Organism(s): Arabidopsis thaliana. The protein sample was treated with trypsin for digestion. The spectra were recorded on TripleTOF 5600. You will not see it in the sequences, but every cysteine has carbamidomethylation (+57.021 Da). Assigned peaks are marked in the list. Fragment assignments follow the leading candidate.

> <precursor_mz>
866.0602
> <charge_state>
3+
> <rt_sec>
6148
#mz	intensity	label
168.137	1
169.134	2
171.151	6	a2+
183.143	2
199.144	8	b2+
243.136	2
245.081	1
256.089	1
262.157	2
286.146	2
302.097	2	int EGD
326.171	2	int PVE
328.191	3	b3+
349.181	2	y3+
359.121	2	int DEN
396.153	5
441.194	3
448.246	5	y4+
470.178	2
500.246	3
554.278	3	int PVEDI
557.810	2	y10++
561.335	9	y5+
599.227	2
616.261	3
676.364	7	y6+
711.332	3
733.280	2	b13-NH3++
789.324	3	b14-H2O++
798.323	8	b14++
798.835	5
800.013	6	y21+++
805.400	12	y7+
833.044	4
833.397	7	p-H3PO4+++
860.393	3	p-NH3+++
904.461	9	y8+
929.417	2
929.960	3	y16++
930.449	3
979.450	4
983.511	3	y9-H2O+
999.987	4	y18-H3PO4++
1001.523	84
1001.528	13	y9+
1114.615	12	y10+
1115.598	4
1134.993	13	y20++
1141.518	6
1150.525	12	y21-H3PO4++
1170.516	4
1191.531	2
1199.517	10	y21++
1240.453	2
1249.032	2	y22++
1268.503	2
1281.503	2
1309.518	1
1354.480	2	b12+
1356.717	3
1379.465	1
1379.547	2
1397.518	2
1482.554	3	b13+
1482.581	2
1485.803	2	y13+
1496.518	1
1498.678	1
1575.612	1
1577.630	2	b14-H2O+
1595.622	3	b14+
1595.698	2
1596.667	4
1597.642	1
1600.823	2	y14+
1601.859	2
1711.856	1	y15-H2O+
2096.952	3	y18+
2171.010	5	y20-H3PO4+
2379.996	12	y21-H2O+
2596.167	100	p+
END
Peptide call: VVEGDS(ph)AEEDENKLPVEDIVSSR (0.99)
Chemical formula: C104H171N28O47P
Precursor error: -0.1 ppm
Share of listed intensity explained: 63%
Neutral mass: 2595.159 Da